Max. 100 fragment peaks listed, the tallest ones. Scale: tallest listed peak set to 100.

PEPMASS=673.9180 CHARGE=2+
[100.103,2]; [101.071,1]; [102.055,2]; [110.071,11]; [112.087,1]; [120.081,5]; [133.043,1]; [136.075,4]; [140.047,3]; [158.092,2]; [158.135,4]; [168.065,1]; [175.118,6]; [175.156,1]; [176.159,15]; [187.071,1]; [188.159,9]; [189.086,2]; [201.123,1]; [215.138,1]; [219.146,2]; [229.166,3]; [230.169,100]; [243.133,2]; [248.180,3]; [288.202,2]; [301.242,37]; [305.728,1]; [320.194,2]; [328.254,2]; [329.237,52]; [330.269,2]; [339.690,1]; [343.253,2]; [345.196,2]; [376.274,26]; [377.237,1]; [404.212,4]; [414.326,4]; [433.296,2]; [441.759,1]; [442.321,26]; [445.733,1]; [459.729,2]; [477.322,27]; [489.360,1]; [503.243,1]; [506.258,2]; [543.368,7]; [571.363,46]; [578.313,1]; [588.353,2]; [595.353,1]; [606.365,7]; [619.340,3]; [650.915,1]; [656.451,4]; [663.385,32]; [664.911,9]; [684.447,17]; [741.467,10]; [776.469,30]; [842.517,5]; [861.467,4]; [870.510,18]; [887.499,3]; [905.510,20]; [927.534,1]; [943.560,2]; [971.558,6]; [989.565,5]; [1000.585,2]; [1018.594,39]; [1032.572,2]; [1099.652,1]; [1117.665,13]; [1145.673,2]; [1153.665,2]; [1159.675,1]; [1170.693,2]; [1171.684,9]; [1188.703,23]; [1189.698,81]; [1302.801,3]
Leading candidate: (tmt)-VLELGETK(tmt)
Match confidence: almost certain, 99%
Chemical formula: C55[13C]8H109N11[15N]2O18
Mass error: -0.6 ppm
Cleavages seen: 7 of 7
From protein: Uncharacterized protein (NEMVEDRAFT_v1g211581, A7SFR8)
Species: Nematostella vectensis
Measured neutral mass: 1345.821 Da
Order not fixed by the main ion series: none
Marked peaks: {"102.055": "imm E", "187.071": "internal-GE", "215.138": "internal-LE-CO", "230.169": "intact tag", "243.133": "internal-LE", "301.242": "a1+", "329.237": "b1+", "376.274": "y1+", "414.326": "a2+", "442.321": "b2+", "477.322": "y2+", "543.368": "a3+", "571.363": "b3+", "588.353": "y3-H2O+", "606.365": "y3+", "656.451": "a4+", "663.385": "y4+", "664.911": "p-H2O++", "684.447": "b4+", "741.467": "b5+", "776.469": "y5+", "842.517": "a6+", "870.510": "b6+", "887.499": "y6-H2O+", "905.510": "y6+", "943.560": "a7+", "971.558": "b7+", "1000.585": "y7-H2O+", "1018.594": "y7+"}

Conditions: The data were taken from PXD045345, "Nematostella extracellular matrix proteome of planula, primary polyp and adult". The biological source of the sample is Nematostella vectensis. The sample: material: decellularized mesoglea (extracellular matrix). Cleavage enzyme: trypsin. Instrument used: Q Exactive.